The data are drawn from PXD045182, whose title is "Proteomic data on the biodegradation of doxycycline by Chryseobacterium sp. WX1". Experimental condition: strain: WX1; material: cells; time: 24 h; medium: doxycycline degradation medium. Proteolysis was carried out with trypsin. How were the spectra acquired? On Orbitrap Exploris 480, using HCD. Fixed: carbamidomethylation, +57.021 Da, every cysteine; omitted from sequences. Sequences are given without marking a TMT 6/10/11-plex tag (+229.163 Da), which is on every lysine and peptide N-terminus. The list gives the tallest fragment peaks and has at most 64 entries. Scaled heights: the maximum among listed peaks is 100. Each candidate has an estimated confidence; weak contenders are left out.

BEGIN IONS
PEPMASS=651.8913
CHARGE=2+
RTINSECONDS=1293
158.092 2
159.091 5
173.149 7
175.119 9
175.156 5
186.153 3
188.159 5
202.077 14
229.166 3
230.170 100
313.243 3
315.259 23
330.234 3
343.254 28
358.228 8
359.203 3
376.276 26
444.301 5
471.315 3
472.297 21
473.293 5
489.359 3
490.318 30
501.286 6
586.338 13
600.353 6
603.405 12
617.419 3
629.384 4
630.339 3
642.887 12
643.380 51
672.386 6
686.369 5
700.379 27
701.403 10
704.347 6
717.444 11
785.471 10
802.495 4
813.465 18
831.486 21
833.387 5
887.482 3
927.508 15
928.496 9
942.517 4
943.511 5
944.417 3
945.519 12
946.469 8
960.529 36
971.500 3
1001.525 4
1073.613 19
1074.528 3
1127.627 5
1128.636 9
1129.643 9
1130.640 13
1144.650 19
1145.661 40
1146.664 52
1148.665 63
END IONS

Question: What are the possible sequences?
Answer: {"IENNINK": "99%"}

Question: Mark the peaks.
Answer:
- 376.28: y1
- 490.32: y2
- 603.41: y3
- 717.44: y4
- 831.49: y5
- 960.53: y6
- 343.25: b1
- 472.30: b2
- 586.34: b3
- 700.38: b4
- 813.47: b5
- 927.51: b6
- 473.29: y2-NH3
- 942.52: y6-H2O
- 943.51: y6-NH3
- 315.26: a1
- 444.30: a2
- 672.39: a4
- 785.47: a5
- 642.89: parent-H2O^2
- 643.38: parent-NH3^2
- 230.17: intact tag

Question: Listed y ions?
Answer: y1, y2, y3, y4, y5 and y6.

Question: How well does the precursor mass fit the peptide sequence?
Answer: A theoretical m/z of 651.8927 puts the error at -2.2 ppm.

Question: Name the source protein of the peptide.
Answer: L-lysine-epsilon aminotransferase (EG352_02385, A0AAD0YTL4, Chryseobacterium indologenes), residues 434 to 440; number of other genes with the same peptide: 2.